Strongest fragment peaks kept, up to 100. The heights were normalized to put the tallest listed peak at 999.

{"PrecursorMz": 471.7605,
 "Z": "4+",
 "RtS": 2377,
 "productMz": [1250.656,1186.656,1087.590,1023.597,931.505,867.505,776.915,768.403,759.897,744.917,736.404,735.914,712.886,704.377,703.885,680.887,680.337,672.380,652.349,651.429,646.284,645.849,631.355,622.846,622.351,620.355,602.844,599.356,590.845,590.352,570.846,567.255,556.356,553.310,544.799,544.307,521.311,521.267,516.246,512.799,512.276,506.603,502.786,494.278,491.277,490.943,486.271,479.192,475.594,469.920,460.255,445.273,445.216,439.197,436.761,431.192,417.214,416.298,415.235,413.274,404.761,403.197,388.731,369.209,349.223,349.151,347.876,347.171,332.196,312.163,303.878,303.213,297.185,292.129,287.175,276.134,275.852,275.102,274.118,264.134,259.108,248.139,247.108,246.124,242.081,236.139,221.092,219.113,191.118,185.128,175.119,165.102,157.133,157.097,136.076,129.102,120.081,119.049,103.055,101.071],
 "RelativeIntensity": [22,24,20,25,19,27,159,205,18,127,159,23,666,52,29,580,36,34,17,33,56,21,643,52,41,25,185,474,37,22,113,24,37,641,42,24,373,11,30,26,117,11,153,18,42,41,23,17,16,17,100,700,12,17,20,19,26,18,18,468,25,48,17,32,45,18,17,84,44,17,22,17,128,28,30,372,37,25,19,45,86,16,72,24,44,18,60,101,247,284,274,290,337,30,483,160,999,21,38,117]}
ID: IAFQYGVTDLRGM(+15.99)LKR
Reliability: 99%
Lower-ranked matches: nothing close
Modifications: oxidation on M13
Molecular formula: C84H138N24O23S
Theoretical neutral mass: 1883.0087 Da
Precursor mass error: +2.2 ppm
Intensity explained: 84%
Cleavages seen: 13 of 15
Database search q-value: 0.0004
From protein: Myosin-binding protein C, cardiac-type (MYBPC3, Q14896)
Measured neutral mass: 1883.013 Da
Stretches of unproven order: I1-A2, G12-M13
Ions assigned: Imm-Q at 101.071, Imm-F at 120.081, internal GV-28 at 129.102, Imm-Y at 136.076, internal GV at 157.097, a2 at 157.133, y1 at 175.119, b2 at 185.128, internal AF-28 at 191.118, internal AF at 219.113, internal YG at 221.092, internal FQ-28 at 248.139, internal QY-28 at 264.134, internal FQ at 276.134, internal QY at 292.129, y7^3 at 297.185, y2 at 303.213, b3 at 332.196, internal AFQ at 347.171, internal QYG at 349.151, y9^3 at 369.209, y6^2 at 388.731, y7-64^2 at 413.274, y3 at 416.298, y7-17^2 at 436.761, internal FQY at 439.197, y7^2 at 445.273, b4 at 460.255, y12^3 at 475.594, y8-17^2 at 494.278, y8^2 at 502.786, y9-64^2 at 521.311, y9-18^2 at 544.307, y9-17^2 at 544.799, y9^2 at 553.310, y5-64 at 556.356, y10-64^2 at 570.846, y11-64^2 at 599.356, y10^2 at 602.844, y5 at 620.355, y11-18^2 at 622.351, y11-17^2 at 622.846, y11^2 at 631.355, b12-18^2 at 652.349, b6 at 680.337, y12-64^2 at 680.887, y12-18^2 at 703.885, y12-17^2 at 704.377, y12^2 at 712.886, y13-64^2 at 744.917, y13-17^2 at 768.403, y13^2 at 776.915

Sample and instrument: Biological source: Homo sapiens. Sample conditions: material: right atrium biopsy; clinical group: mitral valve regurgitation; fraction: 7. Digestion: trypsin. Run on Q Exactive, fragmented with HCD.